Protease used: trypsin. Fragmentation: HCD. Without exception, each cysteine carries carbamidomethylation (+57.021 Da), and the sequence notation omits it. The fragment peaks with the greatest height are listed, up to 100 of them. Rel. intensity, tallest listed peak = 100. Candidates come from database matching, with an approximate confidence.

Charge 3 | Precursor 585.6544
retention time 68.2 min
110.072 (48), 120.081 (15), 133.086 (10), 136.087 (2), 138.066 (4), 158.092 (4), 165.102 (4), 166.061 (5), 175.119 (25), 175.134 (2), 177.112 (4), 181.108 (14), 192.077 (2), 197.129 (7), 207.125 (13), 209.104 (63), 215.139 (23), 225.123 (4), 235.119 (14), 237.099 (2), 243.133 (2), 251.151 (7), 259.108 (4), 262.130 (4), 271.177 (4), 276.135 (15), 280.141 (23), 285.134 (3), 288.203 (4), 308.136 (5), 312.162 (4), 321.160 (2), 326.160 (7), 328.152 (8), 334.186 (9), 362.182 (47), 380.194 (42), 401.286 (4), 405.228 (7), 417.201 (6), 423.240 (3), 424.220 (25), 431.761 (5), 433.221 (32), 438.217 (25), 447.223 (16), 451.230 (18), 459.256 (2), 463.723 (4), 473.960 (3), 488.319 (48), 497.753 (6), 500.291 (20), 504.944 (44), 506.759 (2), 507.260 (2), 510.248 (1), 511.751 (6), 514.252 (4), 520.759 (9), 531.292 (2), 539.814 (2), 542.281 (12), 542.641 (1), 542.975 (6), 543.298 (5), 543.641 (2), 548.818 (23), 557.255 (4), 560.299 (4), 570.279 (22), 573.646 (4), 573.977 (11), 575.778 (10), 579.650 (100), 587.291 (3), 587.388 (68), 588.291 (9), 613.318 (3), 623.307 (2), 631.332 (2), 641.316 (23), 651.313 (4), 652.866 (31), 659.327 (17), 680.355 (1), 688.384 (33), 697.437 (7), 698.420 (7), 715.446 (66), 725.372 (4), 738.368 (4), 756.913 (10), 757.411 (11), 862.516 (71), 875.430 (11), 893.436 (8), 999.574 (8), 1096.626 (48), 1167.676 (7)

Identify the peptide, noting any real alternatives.
ELHAHAPHFQVSLLR, very strong, 99%

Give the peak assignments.
175.12 -> y1 | 288.20 -> y2 | 401.29 -> y3 | 488.32 -> y4 | 587.39 -> y5 | 715.45 -> y6 | 862.52 -> y7 | 431.76 -> y7++ | 999.57 -> y8 | 500.29 -> y8++ | 1096.63 -> y9 | 548.82 -> y9++ | 652.87 -> y11++ | 688.38 -> y12++ | 459.26 -> y12+++ | 756.91 -> y13++ | 504.94 -> y13+++ | 542.64 -> y14+++ | 243.13 -> b2 | 380.19 -> b3 | 451.23 -> b4 | 588.29 -> b5 | 659.33 -> b6 | 893.44 -> b8 | 447.22 -> b8++ | 520.76 -> b9++ | 158.09 -> y1-NH3 | 271.18 -> y2-NH3 | 697.44 -> y6-H2O | 698.42 -> y6-NH3 | 539.81 -> y9-H2O++ | 225.12 -> b2-H2O | 362.18 -> b3-H2O | 433.22 -> b4-H2O | 570.28 -> b5-H2O | 641.32 -> b6-H2O | 321.16 -> b6-H2O++ | 738.37 -> b7-H2O | 875.43 -> b8-H2O | 438.22 -> b8-H2O++ | 511.75 -> b9-H2O++ | 575.78 -> b10-H2O++ | 725.37 -> b13-H2O++ | 215.14 -> a2 | 631.33 -> a6 | 579.65 -> prec-H2O+++ | 181.11 -> int. HA-CO | 207.13 -> int. PH-CO | 209.10 -> int. HA | 235.12 -> int. PH | 251.15 -> int. LH | 276.14 -> int. FQ | 280.14 -> int. AHA | 285.13 -> int. HF | 417.20 -> int. HAHA | 510.25 -> int. PHFQ | 110.07 -> imm H | 120.08 -> imm F | 757.41 -> y13++ iso1